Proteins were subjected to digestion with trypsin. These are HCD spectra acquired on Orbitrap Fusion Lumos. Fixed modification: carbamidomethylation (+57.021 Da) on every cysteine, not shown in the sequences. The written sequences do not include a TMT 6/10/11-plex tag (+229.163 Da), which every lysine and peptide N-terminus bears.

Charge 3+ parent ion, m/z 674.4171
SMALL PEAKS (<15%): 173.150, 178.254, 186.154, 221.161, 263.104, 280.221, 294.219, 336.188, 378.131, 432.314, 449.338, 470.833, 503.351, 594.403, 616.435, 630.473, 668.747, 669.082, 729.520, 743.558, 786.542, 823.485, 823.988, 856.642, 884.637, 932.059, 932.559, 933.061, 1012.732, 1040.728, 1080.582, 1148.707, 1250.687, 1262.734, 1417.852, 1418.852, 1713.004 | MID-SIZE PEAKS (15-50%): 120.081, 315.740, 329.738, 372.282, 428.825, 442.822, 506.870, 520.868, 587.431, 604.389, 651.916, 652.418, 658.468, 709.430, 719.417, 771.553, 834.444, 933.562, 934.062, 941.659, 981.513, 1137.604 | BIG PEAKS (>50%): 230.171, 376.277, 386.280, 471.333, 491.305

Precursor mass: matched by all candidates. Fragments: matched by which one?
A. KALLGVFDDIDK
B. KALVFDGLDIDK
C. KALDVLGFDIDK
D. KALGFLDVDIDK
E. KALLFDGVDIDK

Answer: A
b and y ions that find a matching peak: 26 for A, 15 for B, 15 for C, 15 for D and 18 for E.

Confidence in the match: 0.99
Interpreted peaks: 471.333 (b5^2), 376.277 (y1), 230.171 (intact tag), 386.280 (b3^2), 491.305 (y2), 981.513 (y6), 834.444 (y5), 604.389 (y3), 442.822 (b4^2), 709.430 (b9^2), 719.417 (y4), 329.738 (b2^2), 520.868 (b6^2), 941.659 (b5), 1137.604 (y8), 120.081 (immonium F), 771.553 (b3), 652.418 (b8^2 iso1), 651.916 (b8^2), 658.468 (b2), 587.431 (b1), 884.637 (b4), 378.131 (int FDD), 294.219 (b1^2), 1040.728 (b6), 1250.687 (y9), 823.988 (b11^2 iso1), 823.485 (b11^2), 1012.732 (a6), 1080.582 (y7), 594.403 (b7^2), 1418.852 (b9 iso1), 743.558 (a3), 669.082 (precursor-NH3^3 iso1), 1417.852 (b9), 263.104 (int FD), 668.747 (precursor-NH3^3), 630.473 (a2), 856.642 (a4)